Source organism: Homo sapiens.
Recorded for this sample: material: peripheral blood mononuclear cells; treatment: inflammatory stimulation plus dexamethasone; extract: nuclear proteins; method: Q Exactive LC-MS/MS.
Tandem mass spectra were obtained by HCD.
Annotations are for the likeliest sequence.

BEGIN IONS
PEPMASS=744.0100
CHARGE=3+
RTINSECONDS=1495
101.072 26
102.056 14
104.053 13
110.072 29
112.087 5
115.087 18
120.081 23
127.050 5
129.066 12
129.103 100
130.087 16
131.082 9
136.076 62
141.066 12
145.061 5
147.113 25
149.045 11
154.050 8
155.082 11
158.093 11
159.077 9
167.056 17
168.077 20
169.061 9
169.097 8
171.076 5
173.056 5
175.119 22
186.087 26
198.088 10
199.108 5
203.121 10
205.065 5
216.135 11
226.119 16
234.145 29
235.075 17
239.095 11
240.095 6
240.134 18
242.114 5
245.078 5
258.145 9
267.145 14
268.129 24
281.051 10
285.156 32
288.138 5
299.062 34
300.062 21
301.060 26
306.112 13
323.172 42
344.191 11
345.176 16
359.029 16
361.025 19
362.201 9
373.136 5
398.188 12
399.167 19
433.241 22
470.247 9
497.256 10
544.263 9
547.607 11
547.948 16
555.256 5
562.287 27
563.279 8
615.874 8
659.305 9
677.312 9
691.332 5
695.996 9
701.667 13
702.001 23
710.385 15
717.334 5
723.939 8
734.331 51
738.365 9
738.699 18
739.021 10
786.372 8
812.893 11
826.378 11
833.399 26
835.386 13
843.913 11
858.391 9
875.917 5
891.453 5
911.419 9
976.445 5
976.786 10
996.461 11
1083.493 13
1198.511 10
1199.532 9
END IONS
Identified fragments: y1 +K (147.113); y2 +S (234.145); y3 +Q (362.201); y4 +A (433.241); y5 +E (562.287); y6 +D (677.312); y7 +G (734.331); y8 +V (833.399); y9 +Y (996.461); y10 +S (1083.493); y11 +D (1198.511); y16++ (858.391); b2 +QG (186.087); b3 +V (285.156); y1-H2O (129.103); y1-NH3 (130.087); y2-H2O (216.135); y3-H2O (344.191); y3-NH3 (345.176); y6-H2O (659.305); y16-CH4SO++ (826.378); b2-H2O (168.077); b2-NH3 (169.061); b3-H2O (267.145); b3-NH3 (268.129); b4-H2O (398.188); b4-NH3 (399.167); b5-H2O (497.256); b6-NH3 (555.256); a1 (101.072); a2 (158.093); int. GVM (288.138); int. GDEA (373.136); Imm-E (102.056); Imm-M (104.053); Imm-Y (136.076)
Top hit: QGVMVGM(ox)GQKDSYVGDEAQSK
Chance of being right: 0.99
Modifications: oxidation on M7
Elemental formula: C91H148N26O35S2
Calculated monoisotopic mass: 2229.0042 Da
Error: +1.8 ppm
Matched intensity: 48%
Observed mass: 2229.008 Da
Order taken from the database: Q1-G2, M4-V5, G6-K10